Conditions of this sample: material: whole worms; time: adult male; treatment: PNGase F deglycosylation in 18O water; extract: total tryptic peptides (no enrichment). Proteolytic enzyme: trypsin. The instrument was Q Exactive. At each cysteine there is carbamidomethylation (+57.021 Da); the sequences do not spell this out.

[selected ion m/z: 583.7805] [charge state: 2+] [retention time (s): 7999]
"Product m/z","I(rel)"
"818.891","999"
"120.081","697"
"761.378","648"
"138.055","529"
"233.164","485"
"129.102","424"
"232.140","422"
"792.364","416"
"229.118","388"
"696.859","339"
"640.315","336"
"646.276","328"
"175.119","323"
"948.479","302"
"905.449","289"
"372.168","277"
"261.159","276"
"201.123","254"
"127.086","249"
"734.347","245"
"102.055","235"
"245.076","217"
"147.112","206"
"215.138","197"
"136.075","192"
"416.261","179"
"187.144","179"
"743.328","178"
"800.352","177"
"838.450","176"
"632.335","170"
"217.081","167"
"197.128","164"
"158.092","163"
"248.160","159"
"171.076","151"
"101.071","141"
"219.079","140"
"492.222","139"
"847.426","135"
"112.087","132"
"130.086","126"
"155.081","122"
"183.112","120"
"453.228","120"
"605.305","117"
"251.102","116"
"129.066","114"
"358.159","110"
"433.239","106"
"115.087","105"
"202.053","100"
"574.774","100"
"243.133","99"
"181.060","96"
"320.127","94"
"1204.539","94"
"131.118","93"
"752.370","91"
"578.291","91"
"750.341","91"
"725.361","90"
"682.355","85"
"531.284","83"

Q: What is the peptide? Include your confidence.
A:
1. AM(+15.99)TIEIMEGR (prob. 99%)

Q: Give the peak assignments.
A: 102.055 = immonium E, 112.087 = immonium R-NH3, 155.081 = b2-CH4SO, 158.092 = y1-NH3, 175.119 = y1, 219.079 = b2, 232.140 = y2, 320.127 = b3, 492.222 = y4, 574.774 = parent-H2O²⁺, 605.305 = y5, 734.347 = y6, 847.426 = y7, 948.479 = y8

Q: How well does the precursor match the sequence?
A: Against the calculated m/z of 583.7808, the error is -0.6 ppm.

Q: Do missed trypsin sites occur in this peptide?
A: None present.

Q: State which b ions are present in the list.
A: b2 and b3.